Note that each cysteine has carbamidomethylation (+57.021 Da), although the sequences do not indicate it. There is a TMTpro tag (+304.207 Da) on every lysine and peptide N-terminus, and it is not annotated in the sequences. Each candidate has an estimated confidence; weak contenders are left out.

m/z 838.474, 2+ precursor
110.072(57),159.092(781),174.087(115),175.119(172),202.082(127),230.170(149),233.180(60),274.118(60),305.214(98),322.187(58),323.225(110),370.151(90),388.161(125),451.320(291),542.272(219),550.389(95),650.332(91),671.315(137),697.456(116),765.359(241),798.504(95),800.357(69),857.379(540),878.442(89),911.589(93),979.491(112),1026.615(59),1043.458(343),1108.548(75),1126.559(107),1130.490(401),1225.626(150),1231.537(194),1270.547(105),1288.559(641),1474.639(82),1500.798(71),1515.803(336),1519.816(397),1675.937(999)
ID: TEDDLTFVK
Conf.: 99%
PTMs: only the fixed ones
Chemical formula: C63[13C]14H124N12[15N]4O24
Explained intensity: 33%
Cleavages seen: 6 of 8
Source protein: Tyrosine-protein kinase (LOC103052700, A0A9F3W2F4)
Taxon: Python bivittatus
Measured neutral mass: 1674.933 Da
Order taken from the database: T1-D3
Explained peaks: [(305.21, "intact tag"), (451.32, "y1"), (550.39, "y2"), (650.33, "b3"), (697.46, "y3"), (765.36, "b4"), (798.50, "y4"), (878.44, "b5"), (911.59, "y5"), (979.49, "b6"), (1026.62, "y6"), (1108.55, "b7-18"), (1126.56, "b7"), (1225.63, "b8"), (1675.94, "precursor")]

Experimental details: Derived from Python bivittatus. The sample: material: heart ventricle tissue; mixed: pooled feeding timepoints (TMT multiplex). Digest: trypsin. MS/MS acquired on Q Exactive HF-X. Note that fragments of known charge are reported as if singly charged.